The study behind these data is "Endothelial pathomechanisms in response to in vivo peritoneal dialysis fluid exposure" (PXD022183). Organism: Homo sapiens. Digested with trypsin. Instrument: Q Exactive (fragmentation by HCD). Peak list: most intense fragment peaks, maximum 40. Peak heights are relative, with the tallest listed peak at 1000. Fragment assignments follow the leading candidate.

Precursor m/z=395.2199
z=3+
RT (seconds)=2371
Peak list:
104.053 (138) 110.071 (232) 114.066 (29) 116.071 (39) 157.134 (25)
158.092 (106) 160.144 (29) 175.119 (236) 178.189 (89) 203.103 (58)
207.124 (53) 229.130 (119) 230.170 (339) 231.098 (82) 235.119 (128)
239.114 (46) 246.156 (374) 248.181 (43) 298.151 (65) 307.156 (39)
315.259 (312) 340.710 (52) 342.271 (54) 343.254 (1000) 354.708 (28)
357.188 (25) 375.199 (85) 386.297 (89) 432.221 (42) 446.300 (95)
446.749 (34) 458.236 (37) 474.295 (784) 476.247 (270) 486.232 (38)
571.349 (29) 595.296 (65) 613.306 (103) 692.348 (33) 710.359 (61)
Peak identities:
- y1 +R, 175.119
- y2 +A, 246.156
- y3 +E, 375.199
- y4 +T, 476.247
- y5 +H, 613.306
- y5^2, 307.156
- y6 +P, 710.359
- b1 +[+229.1629]-I, 343.254
- b2 +M, 474.295
- b3 +P, 571.349
- b4^2 +H, 354.708
- y1-NH3, 158.092
- y2-NH3, 229.130
- y3-H2O, 357.188
- y4-H2O, 458.236
- y5-H2O, 595.296
- y5-H2O^2, 298.151
- y6-H2O, 692.348
- a1, 315.259
- a2, 446.300
- TE-CO internal, 203.103
- PH-CO internal, 207.124
- TE internal, 231.098
- PH internal, 235.119
- HT internal, 239.114
- imm. M, 104.053
- imm. H, 110.071
- intact tag, 230.170
Leading candidate: [+229.1629]-IMPHTEAR
Confidence: 0.99
Modified residues: a TMT 6/10/11-plex tag on the N-terminus; Chemical formula: C48[13C]4H87N14[15N]O14S; Mass error: -0.3 ppm; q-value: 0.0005; Protein: Medium-chain acyl-CoA ligase ACSF2, mitochondrial (ACSF2, Q96CM8); Position in protein: 436-443; Organism: Homo sapiens